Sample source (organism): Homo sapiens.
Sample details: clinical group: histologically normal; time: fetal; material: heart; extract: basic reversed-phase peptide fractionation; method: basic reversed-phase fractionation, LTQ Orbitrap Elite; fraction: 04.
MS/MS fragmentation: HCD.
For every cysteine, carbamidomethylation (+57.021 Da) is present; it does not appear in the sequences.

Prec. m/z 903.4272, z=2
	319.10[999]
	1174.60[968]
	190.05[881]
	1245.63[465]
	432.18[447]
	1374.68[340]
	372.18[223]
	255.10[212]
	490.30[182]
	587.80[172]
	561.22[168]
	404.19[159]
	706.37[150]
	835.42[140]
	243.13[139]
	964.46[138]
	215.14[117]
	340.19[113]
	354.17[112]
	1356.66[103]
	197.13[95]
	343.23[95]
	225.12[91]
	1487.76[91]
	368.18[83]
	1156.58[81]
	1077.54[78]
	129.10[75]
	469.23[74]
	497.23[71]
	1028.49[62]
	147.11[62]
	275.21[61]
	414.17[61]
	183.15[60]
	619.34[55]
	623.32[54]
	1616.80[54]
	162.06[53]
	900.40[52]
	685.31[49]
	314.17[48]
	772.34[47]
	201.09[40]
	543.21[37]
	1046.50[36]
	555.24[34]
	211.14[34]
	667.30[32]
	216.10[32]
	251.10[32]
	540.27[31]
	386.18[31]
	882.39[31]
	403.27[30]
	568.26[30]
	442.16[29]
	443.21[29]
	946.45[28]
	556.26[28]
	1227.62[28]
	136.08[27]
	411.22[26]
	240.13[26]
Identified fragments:
147.11,y1 +K
275.21,y2 +K
403.27,y3 +Q
490.30,y4 +S
619.34,y5 +E
706.37,y6 +S
835.42,y7 +E
964.46,y8 +E
1077.54,y9 +L
1174.60,y10 +P
587.80,y10²⁺
1245.63,y11 +A
623.32,y11²⁺
1374.68,y12 +E
1487.76,y13 +L
1616.80,y14 +E
190.05,b1 +[Acetyl]-M[Oxidation]
319.10,b2 +E
432.18,b3 +L
561.22,b4 +E
129.10,y1-H2O
946.45,y8-H2O
1156.58,y10-H2O
1227.62,y11-H2O
1356.66,y12-H2O
255.10,b2-CH4SO
368.18,b3-CH4SO
414.17,b3-H2O
497.23,b4-CH4SO
543.21,b4-H2O
568.26,b5-CH4SO
162.06,a1
404.19,a3
183.15,int(PL-CO)
201.09,int(EA)
211.14,int(PL)
215.14,int(EL-CO)
216.10,int(SQ)
225.12,int(EL-H2O)
243.13,int(EL)
314.17,int(LEA)
340.19,int(PLE)
354.17,int(ELE-H2O)
372.18,int(ELE)
411.22,int(LEAP)
443.21,int(ELEA)
469.23,int(PLEE)
556.26,int(PLEES)
685.31,int(PLEESE)
Rank 1: [Acetyl]-M[Oxidation]ELEAPLEESESQKK
Assignment confidence: secure
PTMs: acetylation on the N-terminus and oxidation on M1
Molecular formula: C75H124N18O31S
Cleavages seen: 14 of 14
Source protein: ATP-dependent RNA helicase DDX50 (DDX50, Q9BQ39)
Residues: 11-25
Protein's organism: Homo sapiens
Neutral mass: 1804.840 Da
Stretches of unproven order: none